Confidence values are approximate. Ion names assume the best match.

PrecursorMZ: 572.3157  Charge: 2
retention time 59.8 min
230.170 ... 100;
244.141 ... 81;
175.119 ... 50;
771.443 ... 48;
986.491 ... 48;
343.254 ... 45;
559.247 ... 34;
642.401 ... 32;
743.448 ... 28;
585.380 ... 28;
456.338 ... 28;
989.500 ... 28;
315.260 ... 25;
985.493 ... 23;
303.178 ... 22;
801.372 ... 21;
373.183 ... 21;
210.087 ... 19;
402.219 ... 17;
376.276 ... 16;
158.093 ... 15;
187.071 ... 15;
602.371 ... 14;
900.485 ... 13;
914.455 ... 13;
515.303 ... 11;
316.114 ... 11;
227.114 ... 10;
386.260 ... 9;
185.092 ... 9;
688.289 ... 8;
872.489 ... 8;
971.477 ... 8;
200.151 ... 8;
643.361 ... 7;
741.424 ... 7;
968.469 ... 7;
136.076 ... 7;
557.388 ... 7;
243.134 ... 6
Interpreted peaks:
- 230.17: cleaved tag
- 244.14: y2
- 175.12: y1
- 771.44: b5
- 343.25: b1
- 559.25: y5
- 642.40: b4
- 743.45: a5
- 585.38: b3
- 456.34: b2
- 315.26: a1
- 801.37: y7
- 373.18: y3
- 158.09: y1-NH3
- 187.07: int. EG
- 900.49: b6
- 316.11: int. EGE
- 227.11: y2-NH3
- 688.29: y6
- 872.49: a6
- 557.39: a3
- 243.13: int. LE
Ranking:
1. [+229.1629]-LLEGEES[-18.0106]R 0.90
Mods: a TMT 6/10/11-plex tag on the N-terminus and dehydration on S7
Calculated monoisotopic mass: 1142.6134 Da
Precursor mass error: +3.0 ppm
Bond coverage: 7 of 7
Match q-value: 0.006
Observed mass: 1142.617 Da

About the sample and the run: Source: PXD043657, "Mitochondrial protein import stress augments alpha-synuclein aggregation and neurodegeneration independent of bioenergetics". The sample under study is from Mus musculus. Experimental condition: material: spinal cord, Triton X-100 insoluble fraction; extract: 0.5% Triton X-100 insoluble fraction. Peptides were generated by digestion with trypsin. Which instrument? Orbitrap Fusion Lumos.